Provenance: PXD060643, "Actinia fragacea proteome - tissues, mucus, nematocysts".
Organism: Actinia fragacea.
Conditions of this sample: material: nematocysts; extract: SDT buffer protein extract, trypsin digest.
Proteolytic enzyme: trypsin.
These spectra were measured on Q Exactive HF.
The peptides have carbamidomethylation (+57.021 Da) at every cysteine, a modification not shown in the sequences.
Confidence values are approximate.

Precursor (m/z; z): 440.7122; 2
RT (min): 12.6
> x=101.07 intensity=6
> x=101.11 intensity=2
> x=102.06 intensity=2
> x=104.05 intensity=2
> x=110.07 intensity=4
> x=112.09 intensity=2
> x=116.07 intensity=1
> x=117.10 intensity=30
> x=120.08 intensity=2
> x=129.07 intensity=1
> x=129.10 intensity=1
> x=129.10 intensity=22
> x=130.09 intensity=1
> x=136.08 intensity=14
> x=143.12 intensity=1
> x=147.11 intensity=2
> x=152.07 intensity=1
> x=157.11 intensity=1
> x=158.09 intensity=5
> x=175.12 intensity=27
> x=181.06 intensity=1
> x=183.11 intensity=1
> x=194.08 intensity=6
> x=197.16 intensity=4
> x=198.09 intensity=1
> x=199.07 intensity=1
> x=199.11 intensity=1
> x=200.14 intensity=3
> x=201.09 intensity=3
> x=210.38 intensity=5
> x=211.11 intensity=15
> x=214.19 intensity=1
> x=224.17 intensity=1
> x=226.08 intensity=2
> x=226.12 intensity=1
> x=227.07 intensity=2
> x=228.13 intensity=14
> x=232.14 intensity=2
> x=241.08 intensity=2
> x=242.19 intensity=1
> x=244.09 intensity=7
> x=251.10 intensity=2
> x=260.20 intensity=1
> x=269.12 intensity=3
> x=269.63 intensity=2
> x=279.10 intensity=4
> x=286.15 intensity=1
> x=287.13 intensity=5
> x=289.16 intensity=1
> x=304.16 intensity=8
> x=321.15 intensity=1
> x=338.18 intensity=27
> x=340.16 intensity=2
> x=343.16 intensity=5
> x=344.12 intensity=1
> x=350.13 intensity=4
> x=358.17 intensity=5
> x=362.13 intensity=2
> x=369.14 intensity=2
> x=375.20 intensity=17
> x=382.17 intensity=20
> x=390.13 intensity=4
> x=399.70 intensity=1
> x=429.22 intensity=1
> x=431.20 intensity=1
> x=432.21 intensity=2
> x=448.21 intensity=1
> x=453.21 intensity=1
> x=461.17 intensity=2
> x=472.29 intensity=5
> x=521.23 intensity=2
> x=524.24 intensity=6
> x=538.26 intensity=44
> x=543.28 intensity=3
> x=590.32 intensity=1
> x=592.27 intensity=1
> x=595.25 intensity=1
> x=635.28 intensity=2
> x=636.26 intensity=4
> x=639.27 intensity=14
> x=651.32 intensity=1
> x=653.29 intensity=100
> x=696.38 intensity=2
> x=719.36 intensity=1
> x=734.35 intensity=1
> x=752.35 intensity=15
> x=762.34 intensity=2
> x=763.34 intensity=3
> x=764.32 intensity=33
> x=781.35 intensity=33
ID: VQDYAER [0.99]
Modifications: none | Calculated mass: 879.4086 Da | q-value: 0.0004 | Protein match: Large ribosomal subunit protein uL2 (LOC116300781, A0A6P8IFR2) | Measured neutral mass: 879.410 Da
Assignments: 101.07 is Q immonium, 102.06 is E immonium, 112.09 is R-NH3 immonium, 136.08 is Y immonium, 157.11 is y1-H2O, 158.09 is y1-NH3, 175.12 is y1, 200.14 is a2, 201.09 is int AE, 211.11 is b2-NH3, 228.13 is b2, 244.09 is int QD, 251.10 is int DY-CO, 269.63 is y4^2+, 279.10 is int DY, 286.15 is y2-H2O, 287.13 is y2-NH3, 304.16 is y2, 343.16 is b3, 350.13 is int DYA, 358.17 is y3-NH3, 375.20 is y3, 382.17 is y6-H2O^2+, 521.23 is y4-NH3, 538.26 is y4, 635.28 is y5-H2O, 636.26 is y5-NH3, 653.29 is y5, 763.34 is y6-H2O, 764.32 is y6-NH3, 781.35 is y6
Probably mixed in: KLDADYR/2 at m/z 440.73, with 242.19 is b2, 338.18 is y2, 453.21 is y3, 524.24 is y4, 543.28 is b5, 639.27 is y5, 752.35 is y6